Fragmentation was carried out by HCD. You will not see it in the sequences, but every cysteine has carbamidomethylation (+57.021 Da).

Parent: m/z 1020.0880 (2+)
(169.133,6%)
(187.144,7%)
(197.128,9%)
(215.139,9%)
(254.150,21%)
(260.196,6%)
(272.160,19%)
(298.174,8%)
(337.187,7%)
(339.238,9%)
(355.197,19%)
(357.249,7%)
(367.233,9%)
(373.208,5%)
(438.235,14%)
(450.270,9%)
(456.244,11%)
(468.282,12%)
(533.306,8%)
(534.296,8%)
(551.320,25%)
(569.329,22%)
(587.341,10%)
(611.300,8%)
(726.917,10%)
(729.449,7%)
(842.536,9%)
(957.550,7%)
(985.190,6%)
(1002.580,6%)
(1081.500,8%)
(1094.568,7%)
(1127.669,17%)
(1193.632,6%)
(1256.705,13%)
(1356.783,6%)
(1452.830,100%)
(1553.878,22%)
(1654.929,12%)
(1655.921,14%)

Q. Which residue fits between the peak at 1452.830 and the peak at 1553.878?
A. It works out to 101.048, which fits threonine (T) (residue mass 101.048).

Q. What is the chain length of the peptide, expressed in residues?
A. Its length is 19 residues.

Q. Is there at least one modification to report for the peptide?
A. The answer is no.

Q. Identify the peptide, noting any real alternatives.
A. LGTLTTPVEGLDIQLEVLK (99%)

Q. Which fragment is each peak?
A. y2 260.196, y6 729.449, y7 842.536, y8 957.550, y10 1127.669, y11 1256.705, y13 1452.830, y13^2 726.917, y14 1553.878, y15 1654.929, b3 272.160, b6 587.341, b3-H2O 254.150, b4-H2O 367.233, b5-H2O 468.282, b6-H2O 569.329, internal-PV-CO 169.133, internal-TL-CO 187.144, internal-PV 197.128, internal-TL 215.139, internal-TPV 298.174, internal-GTLT 373.208, internal-PVEGLD 611.300, y15 isotope 1655.921

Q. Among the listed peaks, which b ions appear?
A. b3 and b6.

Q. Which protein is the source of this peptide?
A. Apoptosis inhibitor 5 (API5, Q9BZZ5), residues 270 to 288.

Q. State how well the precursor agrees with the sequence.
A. Theory gives m/z 1020.0854; the error is then +2.6 ppm.